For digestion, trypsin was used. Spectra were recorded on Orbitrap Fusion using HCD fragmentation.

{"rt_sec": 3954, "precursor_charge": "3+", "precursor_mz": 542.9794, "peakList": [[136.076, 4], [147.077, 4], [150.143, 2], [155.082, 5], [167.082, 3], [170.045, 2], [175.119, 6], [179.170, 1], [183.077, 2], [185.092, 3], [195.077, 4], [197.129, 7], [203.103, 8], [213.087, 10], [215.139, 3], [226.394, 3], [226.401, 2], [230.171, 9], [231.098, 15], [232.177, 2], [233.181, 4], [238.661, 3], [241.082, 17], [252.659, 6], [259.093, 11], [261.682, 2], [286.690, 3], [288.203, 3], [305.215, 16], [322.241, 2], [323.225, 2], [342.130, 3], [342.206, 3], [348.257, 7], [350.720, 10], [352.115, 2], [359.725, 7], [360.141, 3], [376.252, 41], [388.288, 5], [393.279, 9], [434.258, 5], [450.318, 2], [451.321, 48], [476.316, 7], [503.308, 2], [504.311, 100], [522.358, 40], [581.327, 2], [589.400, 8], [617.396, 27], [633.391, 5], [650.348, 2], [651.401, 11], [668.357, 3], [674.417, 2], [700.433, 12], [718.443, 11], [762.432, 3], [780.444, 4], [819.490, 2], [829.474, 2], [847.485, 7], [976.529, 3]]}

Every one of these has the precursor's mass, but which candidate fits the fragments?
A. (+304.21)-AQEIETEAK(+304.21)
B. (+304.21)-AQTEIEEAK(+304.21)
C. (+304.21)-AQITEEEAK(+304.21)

Result: C, (+304.21)-AQITEEEAK(+304.21).

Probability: 0.99
Peak annotations: b2+ (504.311) | y1+ (451.321) | b1+ (376.252) | y2+ (522.358) | b3+ (617.396) | int EE-H2O (241.082) | intact tag (305.215) | int TE (231.098) | b4-H2O+ (700.433) | b4+ (718.443) | y3+ (651.401) | int EE (259.093) | int TE-H2O (213.087) | int TE-CO (203.103) | a3+ (589.400) | b5+ (847.485) | a2+ (476.316) | int IT-H2O (197.129) | a1+ (348.257) | y3-H2O+ (633.391) | y4+ (780.444) | b6+ (976.529) | int TEE (360.141) | y4-H2O+ (762.432) | int TEE-H2O (342.130) | int IT (215.139) | b5-H2O+ (829.474) | a5+ (819.490) | y2++ (261.682)